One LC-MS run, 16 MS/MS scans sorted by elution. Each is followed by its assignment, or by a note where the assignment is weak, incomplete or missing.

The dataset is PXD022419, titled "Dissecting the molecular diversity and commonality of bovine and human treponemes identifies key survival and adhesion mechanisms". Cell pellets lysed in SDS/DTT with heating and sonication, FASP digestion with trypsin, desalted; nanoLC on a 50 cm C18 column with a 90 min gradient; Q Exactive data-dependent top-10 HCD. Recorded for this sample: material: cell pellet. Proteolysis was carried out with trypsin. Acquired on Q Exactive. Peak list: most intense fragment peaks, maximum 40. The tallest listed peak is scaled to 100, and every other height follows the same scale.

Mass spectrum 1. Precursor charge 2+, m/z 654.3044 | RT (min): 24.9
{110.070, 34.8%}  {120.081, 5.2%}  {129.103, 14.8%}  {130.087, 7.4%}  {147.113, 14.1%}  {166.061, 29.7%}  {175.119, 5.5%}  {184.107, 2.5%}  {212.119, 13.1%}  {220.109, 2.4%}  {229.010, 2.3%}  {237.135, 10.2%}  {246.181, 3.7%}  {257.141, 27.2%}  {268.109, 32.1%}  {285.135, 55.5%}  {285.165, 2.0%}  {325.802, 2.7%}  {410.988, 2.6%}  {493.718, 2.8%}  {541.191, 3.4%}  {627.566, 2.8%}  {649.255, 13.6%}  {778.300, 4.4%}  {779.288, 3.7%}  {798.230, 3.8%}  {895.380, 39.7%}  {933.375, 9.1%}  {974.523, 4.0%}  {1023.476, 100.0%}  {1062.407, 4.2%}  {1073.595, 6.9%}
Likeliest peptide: FHPNVNSDEVK with a sodium ion in place of a proton (+21.982 Da) (unlocalised), tentative
Explained peaks: 1023.476 y9, 285.135 b2, 110.070 imm. H, 257.141 a2, 129.103 y1-H2O, 147.113 y1, 649.255 internal-PNVNSD(+21.98), 933.375 b8, 130.087 y1-NH3, 120.081 imm. F, 246.181 y2

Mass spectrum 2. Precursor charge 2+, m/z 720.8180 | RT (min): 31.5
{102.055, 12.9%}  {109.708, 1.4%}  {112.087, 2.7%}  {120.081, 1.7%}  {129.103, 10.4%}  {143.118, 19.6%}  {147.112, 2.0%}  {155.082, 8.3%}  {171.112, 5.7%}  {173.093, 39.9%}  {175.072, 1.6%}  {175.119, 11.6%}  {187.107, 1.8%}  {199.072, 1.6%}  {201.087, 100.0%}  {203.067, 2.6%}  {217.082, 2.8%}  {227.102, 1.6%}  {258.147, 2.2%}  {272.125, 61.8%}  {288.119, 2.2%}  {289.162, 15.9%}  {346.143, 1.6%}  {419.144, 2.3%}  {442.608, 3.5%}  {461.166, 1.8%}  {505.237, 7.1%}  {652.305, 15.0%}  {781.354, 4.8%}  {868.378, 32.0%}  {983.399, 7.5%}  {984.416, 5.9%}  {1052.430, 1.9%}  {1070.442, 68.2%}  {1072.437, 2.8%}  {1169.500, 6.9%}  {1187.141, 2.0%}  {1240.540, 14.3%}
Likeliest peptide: AEAVSDSEFSENR, confident
Mods: none
Mass error: +3.5 ppm
Matched intensity: 91%
Peptide ends: one end was not made by the enzyme
Explained peaks: 201.087 b2, 1070.442 y9, 272.125 b3, 173.093 a2, 868.378 y7, 143.118 internal-AV-CO, 289.162 y2, 652.305 y5, 1240.540 y11, 102.055 imm. E, 175.119 y1, 983.399 y8, 505.237 y4, 1169.500 y10, 171.112 internal-AV, 781.354 y6, 217.082 internal-SE, 112.087 imm. R-NH3, 203.067 internal-SD, 419.144 internal-SDSE, 258.147 internal-AVS, 1052.430 y9-H2O, 187.107 internal-VS, 120.081 imm. F, 199.072 internal-SE-H2O, 175.072 internal-SD-CO

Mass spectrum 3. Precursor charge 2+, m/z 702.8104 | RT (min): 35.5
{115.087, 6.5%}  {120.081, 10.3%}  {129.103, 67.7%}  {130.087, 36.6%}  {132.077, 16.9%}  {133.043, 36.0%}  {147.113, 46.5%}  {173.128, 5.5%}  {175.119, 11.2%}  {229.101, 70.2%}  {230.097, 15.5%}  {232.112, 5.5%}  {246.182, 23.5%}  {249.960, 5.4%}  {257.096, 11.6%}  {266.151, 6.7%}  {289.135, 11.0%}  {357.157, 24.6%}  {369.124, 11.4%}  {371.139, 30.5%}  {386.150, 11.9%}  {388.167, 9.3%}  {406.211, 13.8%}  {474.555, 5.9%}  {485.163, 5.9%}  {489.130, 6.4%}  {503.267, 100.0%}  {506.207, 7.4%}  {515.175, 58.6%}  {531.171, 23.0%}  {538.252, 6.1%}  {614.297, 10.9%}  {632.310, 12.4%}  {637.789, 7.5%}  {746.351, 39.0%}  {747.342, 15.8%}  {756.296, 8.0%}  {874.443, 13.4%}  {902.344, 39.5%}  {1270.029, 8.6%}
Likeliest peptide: C(+39.99)LNC(+57.02)KNEPC(+57.02)VK, leaning
Explained peaks: 503.267 y4, 229.101 a2, 129.103 y1-H2O, 147.113 y1, 902.344 b7, 746.351 y6, 130.087 y1-NH3, 133.043 imm. C(cam), 371.139 b3, 357.157 internal-PC(+57.02)V, 246.182 y2, 531.171 b4, 406.211 y3, 874.443 y7, 632.310 y5, 257.096 b2, 289.135 internal-C(+57.02)K, 614.297 y5-H2O, 388.167 internal-LNC(+57.02)

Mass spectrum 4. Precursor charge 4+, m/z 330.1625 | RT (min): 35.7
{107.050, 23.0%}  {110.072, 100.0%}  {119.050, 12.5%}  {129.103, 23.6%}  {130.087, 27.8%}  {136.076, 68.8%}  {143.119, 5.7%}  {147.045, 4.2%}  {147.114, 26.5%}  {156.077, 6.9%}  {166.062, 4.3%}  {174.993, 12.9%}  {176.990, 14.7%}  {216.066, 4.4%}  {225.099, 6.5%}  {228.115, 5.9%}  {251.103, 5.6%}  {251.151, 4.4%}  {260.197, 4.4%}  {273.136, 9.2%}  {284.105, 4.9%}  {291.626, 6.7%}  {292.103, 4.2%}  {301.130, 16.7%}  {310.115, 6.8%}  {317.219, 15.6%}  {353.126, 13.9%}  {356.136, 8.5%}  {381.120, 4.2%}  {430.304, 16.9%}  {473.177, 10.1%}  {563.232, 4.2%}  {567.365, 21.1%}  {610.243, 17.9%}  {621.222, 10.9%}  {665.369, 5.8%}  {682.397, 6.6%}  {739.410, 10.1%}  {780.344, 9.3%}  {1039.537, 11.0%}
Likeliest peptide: DYHYGN(+0.98)HLGLK, confident
Mods: deamidation on N6
Mass error: +4.5 ppm
Matched intensity: 68%
Explained peaks: 110.072 imm. H, 136.076 imm. Y, 130.087 y1-NH3, 147.114 y1, 129.103 y1-H2O, 567.365 y5, 430.304 y4, 301.130 internal-YH, 317.219 y3, 1039.537 y9, 473.177 internal-HYGN(+0.98), 739.410 y7, 273.136 internal-YH-CO, 310.115 internal-GN(+0.98)H, 682.397 y6, 665.369 y6-NH3, 251.103 a2, 260.197 y2, 251.151 internal-HL

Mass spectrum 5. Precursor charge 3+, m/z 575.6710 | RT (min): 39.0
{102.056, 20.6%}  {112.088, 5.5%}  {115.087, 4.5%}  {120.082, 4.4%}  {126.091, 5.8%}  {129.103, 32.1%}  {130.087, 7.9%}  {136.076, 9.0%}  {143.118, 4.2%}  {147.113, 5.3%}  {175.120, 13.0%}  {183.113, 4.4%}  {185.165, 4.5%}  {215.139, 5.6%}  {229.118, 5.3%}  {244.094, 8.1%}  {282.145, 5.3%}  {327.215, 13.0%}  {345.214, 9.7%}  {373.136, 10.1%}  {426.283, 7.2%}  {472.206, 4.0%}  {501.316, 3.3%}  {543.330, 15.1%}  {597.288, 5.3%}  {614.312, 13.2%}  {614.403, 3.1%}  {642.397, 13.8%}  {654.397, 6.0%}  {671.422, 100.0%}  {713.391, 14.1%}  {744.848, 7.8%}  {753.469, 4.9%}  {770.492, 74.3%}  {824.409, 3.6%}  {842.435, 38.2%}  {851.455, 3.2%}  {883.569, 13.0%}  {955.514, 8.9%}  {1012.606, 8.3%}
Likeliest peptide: KLNEEVEIVGIRPTK, confident
Mods: none
Mass error: +4.6 ppm
Matched intensity: 81%
Peptide ends: one end was not made by the enzyme
Explained peaks: 671.422 y6, 770.492 y7, 842.435 b7, 129.103 y1-H2O, 102.056 imm. E, 713.391 b6, 614.312 b5, 327.215 y6-H2O++, 883.569 y8, 373.136 internal-NEE, 345.214 y3, 955.514 b8, 1012.606 y9, 244.094 internal-NE, 130.087 y1-NH3, 426.283 internal-VGIR, 654.397 y6-NH3, 112.088 imm. R-NH3, 147.113 y1, 229.118 internal-EV, 597.288 b5-NH3, 753.469 y7-NH3, 472.206 internal-NEEV, 824.409 b7-H2O, 501.316 y4, 614.403 y5

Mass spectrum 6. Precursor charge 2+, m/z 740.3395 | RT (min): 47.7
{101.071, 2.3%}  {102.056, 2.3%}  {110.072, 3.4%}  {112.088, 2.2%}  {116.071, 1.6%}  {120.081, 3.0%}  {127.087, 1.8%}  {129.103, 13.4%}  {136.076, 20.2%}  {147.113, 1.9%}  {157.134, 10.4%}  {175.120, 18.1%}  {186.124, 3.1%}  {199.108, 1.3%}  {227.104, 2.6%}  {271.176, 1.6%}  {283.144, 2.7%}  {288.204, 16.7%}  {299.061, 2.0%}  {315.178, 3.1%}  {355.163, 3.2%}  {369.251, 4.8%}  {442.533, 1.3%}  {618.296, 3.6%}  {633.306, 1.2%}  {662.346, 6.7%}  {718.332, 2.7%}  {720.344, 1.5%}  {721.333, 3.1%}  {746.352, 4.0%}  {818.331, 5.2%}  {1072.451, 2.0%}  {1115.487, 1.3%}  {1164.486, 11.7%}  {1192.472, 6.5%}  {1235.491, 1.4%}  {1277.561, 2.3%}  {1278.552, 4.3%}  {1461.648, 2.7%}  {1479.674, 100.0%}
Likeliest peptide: no peptide assigned

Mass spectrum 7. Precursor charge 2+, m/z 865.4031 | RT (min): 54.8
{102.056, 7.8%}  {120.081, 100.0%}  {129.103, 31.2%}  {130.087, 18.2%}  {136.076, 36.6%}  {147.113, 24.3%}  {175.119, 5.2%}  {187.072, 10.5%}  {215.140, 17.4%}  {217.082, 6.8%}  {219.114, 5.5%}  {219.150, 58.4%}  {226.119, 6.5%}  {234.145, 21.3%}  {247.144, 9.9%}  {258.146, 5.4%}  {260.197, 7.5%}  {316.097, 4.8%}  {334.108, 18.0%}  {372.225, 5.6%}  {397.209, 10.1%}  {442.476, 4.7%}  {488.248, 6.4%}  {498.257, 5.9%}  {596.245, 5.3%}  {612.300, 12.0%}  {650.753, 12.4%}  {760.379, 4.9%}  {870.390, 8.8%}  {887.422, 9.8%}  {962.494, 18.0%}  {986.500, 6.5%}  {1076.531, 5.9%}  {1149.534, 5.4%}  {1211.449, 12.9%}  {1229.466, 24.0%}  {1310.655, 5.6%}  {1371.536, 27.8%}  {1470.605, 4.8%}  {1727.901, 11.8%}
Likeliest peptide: FVGEM(+15.99)YVQFNTYSK selected as M+1, confident
Mods: oxidation on M5
Matched intensity: 64%
Explained peaks: 120.081 imm. F, 219.150 a2, 136.076 imm. Y, 129.103 y1-H2O, 147.113 y1, 234.145 y2, 130.087 y1-NH3, 334.108 internal-GEM(+15.99), 612.300 y5, 187.072 internal-GE, 397.209 y3, 247.144 b2, 887.422 y7, 102.056 imm. E, 986.500 y8, 498.257 y4, 316.097 internal-GEM(+15.99)-H2O

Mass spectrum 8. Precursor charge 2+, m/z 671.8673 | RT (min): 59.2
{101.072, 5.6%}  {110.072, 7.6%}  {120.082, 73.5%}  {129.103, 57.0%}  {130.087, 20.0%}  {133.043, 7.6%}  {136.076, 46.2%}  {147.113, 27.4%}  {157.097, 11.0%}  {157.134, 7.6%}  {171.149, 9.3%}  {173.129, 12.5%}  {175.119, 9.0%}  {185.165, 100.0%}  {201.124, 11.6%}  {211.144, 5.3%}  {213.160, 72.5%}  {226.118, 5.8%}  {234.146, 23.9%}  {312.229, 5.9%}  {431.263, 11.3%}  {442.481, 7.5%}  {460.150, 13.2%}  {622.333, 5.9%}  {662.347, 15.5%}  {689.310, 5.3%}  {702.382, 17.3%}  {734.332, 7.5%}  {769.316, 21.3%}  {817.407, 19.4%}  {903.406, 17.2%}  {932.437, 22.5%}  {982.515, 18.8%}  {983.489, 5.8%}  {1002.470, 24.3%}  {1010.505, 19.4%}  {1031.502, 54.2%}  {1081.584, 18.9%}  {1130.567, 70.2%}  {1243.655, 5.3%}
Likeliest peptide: VLVVDDSIFVSK with a sodium ion in place of a proton (+21.982 Da); the site is not settled, fairly confident
Explained peaks: 185.165 a2, 120.082 imm. F, 213.160 b2, 1130.567 y10, 129.103 y1-H2O, 1031.502 y9, 147.113 y1, 234.146 y2, 932.437 y8, 130.087 y1-NH3, 817.407 y7, 173.129 internal-SI-CO, 201.124 internal-SI, 312.229 b3, 622.333 y11++, 1243.655 y11

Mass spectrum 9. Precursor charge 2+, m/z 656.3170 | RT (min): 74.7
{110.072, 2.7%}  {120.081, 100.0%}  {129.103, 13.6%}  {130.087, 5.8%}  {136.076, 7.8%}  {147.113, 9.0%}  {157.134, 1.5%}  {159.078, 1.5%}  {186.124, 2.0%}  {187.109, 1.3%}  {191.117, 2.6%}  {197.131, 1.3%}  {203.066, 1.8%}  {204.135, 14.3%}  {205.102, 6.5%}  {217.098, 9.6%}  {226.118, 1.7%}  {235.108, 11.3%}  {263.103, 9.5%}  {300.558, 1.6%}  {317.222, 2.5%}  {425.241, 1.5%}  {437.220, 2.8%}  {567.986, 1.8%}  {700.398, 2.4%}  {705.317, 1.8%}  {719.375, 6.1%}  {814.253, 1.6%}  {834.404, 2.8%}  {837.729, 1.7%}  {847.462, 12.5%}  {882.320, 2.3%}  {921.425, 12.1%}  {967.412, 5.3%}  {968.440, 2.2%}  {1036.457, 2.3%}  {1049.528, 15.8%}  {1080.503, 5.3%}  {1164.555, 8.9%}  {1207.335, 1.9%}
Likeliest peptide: unidentified

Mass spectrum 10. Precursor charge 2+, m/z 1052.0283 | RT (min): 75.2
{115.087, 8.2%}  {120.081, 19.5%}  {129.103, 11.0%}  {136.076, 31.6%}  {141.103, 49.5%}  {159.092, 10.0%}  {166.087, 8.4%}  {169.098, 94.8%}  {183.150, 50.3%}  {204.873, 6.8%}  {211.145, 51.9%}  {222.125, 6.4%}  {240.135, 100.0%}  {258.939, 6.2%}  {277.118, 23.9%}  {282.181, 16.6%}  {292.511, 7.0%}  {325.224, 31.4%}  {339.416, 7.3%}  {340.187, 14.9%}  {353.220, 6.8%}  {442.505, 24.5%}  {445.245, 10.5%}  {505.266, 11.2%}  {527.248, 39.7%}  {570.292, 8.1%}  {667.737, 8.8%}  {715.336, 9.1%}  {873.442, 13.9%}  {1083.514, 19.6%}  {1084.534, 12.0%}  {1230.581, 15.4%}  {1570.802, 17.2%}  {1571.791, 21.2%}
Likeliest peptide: APALYNDKFNVETLPLEF, carrying a sodium ion in place of a proton (+21.982 Da) at an undetermined site, tentative
Explained peaks: 240.135 b3, 169.098 b2, 211.145 internal-LP, 183.150 internal-LP-CO, 141.103 a2, 527.248 y4, 136.076 imm. Y, 325.224 a4, 1083.514 y9, 120.081 imm. F, 282.181 internal-PAL, 1230.581 y10, 873.442 b8, 445.245 internal-PALY, 166.087 y1, 353.220 b4, 222.125 b3-H2O

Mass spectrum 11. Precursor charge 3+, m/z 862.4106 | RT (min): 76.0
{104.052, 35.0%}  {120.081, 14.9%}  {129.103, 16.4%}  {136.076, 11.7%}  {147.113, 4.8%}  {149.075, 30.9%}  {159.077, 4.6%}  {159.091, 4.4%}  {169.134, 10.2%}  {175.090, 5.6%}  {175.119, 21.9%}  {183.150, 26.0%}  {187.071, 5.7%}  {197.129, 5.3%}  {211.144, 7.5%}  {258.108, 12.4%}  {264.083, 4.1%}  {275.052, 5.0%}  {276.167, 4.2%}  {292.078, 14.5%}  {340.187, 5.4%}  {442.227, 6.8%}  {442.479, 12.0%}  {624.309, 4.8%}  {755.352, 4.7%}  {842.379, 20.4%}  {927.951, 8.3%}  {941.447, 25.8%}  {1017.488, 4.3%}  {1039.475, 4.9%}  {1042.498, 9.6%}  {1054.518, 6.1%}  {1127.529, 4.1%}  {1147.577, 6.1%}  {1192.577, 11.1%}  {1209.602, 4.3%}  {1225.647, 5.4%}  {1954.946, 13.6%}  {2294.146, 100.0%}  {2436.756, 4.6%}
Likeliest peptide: MC(+57.02)PIETPEGPNIGLIVSMANYTR + a sodium ion in place of a proton (+21.982 Da) (site open), tentative
Explained peaks: 2294.146 y21, 104.052 imm. M, 183.150 internal-PI-CO, 941.447 y8, 175.119 y1, 842.379 y7, 292.078 b2, 1954.946 y18, 136.076 imm. Y, 1042.498 y19++, 211.144 internal-PI, 1147.577 y21++, 340.187 internal-PIE, 624.309 y5, 755.352 y6, 276.167 y2, 264.083 a2

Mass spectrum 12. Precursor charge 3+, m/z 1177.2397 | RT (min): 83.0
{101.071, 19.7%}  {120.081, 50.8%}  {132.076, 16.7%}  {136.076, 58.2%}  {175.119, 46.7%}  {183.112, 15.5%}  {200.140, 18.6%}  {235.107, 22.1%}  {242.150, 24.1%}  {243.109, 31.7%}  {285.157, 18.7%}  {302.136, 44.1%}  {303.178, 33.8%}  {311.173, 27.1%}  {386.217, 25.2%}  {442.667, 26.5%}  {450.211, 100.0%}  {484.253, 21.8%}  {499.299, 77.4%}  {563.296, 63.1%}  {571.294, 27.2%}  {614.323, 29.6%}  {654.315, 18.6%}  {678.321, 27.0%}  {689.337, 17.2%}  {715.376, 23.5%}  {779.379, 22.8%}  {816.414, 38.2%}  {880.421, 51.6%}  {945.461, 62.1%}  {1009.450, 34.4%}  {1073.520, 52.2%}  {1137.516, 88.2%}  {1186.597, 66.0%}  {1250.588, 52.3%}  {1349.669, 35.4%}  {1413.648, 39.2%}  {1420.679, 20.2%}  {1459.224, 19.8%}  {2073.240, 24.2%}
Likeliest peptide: GLNQASTNASNGVNFIQVTEAYLQETTDIM(+15.99)QR, leaning or GLNQASQNASNGISFIQVTEGYLQETTDIM(+15.99)QR, doubtful
The evidence is split between these peptides.
Explained peaks (first sequence): 450.211 y3, 1137.516 y9, 499.299 y4-CH4SO, 563.296 y4, 945.461 y8-CH4SO, 136.076 imm. Y, 1250.588 y10, 1073.520 y9-CH4SO, 880.421 y7, 120.081 imm. F, 175.119 y1, 302.136 internal-TEA, 1413.648 y11, 1349.669 y11-CH4SO, 1009.450 y8, 303.178 y2, 243.109 internal-NQ, 614.323 y5-CH4SO, 571.294 b6, 678.321 y5, 386.217 y3-CH4SO, 242.150 internal-IQ, 715.376 y6-CH4SO, 779.379 y6, 235.107 internal-AY, 484.253 b5, 1420.679 y25-H2O++, 101.071 imm. Q, 285.157 b3, 654.315 b7-H2O

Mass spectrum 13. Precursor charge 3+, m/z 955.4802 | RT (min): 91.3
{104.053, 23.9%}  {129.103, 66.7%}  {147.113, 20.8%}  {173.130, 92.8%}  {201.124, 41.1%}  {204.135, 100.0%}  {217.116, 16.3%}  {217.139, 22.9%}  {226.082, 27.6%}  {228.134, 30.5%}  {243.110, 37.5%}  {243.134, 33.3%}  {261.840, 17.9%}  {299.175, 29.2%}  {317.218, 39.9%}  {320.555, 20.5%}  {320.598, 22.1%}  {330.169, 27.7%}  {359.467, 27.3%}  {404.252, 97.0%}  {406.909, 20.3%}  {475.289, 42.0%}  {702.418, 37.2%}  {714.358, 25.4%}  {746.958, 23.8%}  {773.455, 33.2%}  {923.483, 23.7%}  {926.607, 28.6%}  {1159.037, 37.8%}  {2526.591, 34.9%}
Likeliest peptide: SIEN(+0.98)QAASVIQSSSSIEEMVANIASIGK, tentative or SIENQAASVIQ(+0.98)SSSSIEEMVANIASIGK, doubtful or SIENQ(+0.98)AASVIQSSSSIEEMVANIASIGK, doubtful
Explained peaks (first sequence): 204.135 y2, 404.252 y4, 173.130 a2, 129.103 y1-H2O, 475.289 y5, 201.124 b2, 317.218 y3, 702.418 y7, 243.134 internal-IE, 773.455 y8, 228.134 internal-NI, 299.175 internal-ANI, 330.169 b3, 104.053 imm. M, 147.113 y1

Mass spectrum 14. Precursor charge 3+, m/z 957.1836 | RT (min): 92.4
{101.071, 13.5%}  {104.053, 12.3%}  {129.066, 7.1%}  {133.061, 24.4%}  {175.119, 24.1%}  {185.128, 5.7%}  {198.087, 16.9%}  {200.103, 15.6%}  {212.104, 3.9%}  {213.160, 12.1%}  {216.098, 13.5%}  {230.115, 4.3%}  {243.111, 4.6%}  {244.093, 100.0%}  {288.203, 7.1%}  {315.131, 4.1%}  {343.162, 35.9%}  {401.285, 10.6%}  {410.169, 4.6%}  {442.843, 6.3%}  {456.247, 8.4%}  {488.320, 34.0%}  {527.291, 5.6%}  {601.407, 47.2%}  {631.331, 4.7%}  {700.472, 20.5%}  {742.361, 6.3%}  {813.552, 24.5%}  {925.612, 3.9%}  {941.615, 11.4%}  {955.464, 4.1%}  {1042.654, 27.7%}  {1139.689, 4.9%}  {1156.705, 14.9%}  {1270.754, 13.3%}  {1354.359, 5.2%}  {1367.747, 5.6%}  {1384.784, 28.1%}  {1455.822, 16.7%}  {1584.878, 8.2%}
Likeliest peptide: N(+0.98)QVLAQSGTAMLAQANNNTQLVLSLLR, leaning or NQ(+0.98)VLAQSGTAMLAQANNNTQLVLSLLR, doubtful
Localization is not certain.
Explained peaks (first sequence): 244.093 b2, 601.407 y5, 343.162 b3, 488.320 y4, 1384.784 y12, 1042.654 y9, 813.552 y7, 175.119 y1, 700.472 y6, 1455.822 y13, 200.103 internal-AQ, 1156.705 y10, 101.071 imm. Q, 216.098 a2, 1270.754 y11, 104.053 imm. M, 213.160 internal-VL, 941.615 y8, 401.285 y3, 456.247 b4, 288.203 y2, 742.361 b7, 185.128 internal-LA, 527.291 b5, 1367.747 y12-NH3, 1139.689 y10-NH3, 230.115 internal-TQ, 212.104 internal-TQ-H2O

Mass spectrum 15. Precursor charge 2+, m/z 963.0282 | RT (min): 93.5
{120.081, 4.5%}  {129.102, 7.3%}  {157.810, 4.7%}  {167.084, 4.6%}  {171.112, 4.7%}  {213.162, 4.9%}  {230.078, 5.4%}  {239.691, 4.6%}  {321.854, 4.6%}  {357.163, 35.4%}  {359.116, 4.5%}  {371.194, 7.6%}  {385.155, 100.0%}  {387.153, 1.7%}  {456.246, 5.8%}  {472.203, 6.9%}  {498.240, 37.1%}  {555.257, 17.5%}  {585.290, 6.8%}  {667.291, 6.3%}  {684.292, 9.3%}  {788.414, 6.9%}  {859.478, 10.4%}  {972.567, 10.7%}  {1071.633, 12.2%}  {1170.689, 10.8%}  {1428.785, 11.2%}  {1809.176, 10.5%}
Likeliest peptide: C(+39.99)GALLGEAVVILNDELKK, doubtful
Explained peaks: 385.155 b4, 498.240 b5, 555.257 b6, 1071.633 y9, 1170.689 y10, 972.567 y8, 859.478 y7, 684.292 b7, 129.102 y1-H2O, 472.203 internal-LNDE, 171.112 internal-LG, 359.116 internal-NDE

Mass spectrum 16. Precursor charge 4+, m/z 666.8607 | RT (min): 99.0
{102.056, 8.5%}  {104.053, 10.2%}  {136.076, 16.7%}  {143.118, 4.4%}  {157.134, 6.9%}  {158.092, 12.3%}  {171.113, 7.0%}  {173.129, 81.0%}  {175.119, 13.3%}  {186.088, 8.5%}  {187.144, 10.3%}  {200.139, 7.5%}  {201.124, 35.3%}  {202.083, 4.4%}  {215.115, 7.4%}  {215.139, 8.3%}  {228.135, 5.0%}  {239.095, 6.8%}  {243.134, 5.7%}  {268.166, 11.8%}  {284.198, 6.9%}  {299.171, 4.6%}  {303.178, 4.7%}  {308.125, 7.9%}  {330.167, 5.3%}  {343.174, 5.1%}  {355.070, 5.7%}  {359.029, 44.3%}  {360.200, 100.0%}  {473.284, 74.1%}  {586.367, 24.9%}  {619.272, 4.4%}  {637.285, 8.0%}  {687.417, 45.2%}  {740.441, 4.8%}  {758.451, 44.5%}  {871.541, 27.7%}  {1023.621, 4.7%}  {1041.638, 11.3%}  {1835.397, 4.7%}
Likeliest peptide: SLESGYIANINSMELGILATLLGAGR selected as M+1, fairly confident
Mods: none
Matched intensity: 88%
Explained peaks: 360.200 y4, 173.129 a2, 473.284 y5, 687.417 y7, 758.451 y8, 201.124 b2, 871.541 y9, 586.367 y6, 136.076 imm. Y, 175.119 y1, 158.092 y1-NH3, 1041.638 y11, 187.144 internal-TL-CO, 104.053 imm. M, 102.056 imm. E, 186.088 internal-AN, 215.139 internal-TL, 637.285 b6, 308.125 internal-SGY, 200.139 internal-NI-CO, 215.115 y2-NH3, 171.113 internal-LG, 284.198 internal-LGI, 243.134 internal-LE, 330.167 b3, 343.174 y4-NH3, 228.135 internal-NI, 740.441 y8-H2O, 303.178 y3, 299.171 internal-IAN, 143.118 internal-LG-CO, 202.083 internal-NS, 619.272 b6-H2O